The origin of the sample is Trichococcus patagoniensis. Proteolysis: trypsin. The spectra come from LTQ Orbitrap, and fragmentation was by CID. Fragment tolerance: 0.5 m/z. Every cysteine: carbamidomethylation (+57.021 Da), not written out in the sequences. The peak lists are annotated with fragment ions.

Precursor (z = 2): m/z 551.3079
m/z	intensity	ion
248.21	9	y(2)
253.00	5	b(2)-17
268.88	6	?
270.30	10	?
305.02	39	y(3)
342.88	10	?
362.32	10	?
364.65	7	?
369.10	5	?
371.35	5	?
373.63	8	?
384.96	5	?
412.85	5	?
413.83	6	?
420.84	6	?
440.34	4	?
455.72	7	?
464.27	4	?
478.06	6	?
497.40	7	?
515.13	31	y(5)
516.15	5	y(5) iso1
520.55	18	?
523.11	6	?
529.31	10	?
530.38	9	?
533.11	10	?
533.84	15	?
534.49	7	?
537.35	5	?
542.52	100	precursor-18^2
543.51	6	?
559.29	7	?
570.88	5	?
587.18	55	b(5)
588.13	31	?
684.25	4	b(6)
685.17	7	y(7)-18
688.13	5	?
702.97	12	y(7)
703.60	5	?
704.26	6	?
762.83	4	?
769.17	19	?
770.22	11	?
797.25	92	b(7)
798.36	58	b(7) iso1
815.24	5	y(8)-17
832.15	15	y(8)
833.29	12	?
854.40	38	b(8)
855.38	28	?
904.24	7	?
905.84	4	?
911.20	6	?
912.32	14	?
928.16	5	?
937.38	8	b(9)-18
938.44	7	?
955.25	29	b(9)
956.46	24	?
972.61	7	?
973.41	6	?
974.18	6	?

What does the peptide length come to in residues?
Residue count: 10.

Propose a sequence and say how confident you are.
LREGMPIGTK (almost certain)

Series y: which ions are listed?
y2, y3, y5, y7 and y8.